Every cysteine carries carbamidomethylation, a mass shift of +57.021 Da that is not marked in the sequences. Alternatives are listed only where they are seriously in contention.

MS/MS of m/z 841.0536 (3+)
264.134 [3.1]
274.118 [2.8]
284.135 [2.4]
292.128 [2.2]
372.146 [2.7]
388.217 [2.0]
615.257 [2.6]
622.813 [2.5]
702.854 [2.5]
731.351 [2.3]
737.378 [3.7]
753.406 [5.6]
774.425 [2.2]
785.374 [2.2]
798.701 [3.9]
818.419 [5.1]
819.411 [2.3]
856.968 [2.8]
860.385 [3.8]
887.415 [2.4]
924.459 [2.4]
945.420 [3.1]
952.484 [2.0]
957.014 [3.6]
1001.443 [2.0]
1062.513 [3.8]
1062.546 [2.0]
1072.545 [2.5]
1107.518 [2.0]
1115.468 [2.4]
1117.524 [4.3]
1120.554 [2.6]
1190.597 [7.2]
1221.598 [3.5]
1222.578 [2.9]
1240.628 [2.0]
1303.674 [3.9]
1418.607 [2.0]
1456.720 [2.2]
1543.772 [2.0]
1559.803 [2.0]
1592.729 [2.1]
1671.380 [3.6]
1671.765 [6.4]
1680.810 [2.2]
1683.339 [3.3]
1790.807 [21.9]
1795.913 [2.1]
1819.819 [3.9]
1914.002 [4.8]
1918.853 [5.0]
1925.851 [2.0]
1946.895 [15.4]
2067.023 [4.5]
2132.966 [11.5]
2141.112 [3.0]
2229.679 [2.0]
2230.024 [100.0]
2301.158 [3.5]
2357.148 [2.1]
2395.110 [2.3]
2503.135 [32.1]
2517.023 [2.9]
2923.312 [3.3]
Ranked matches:
1) QYPWGVAEVEN[+0.9840]GEHCDFTILR (40%)
Annotated peaks: [(924.459, "y7"), (860.385, "y14++"), (1790.807, "y15"), (1946.895, "y17"), (2132.966, "y18"), (2230.024, "y19"), (292.128, "b2"), (731.351, "b6"), (274.118, "b2-H2O"), (615.257, "b5-NH3"), (264.134, "a2")]

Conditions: The sample was prepared from Mus musculus. Experimental condition: material: sperm from caudal epididymis; time: 8 weeks old; multiplexed genotypes: Tmem232 knockout and wild type. Digestion was done with trypsin. The instrument in this experiment was timsTOF Pro. These are deconvoluted peaks, so an ion of higher charge, the precursor included, can appear at its 1+ m/z.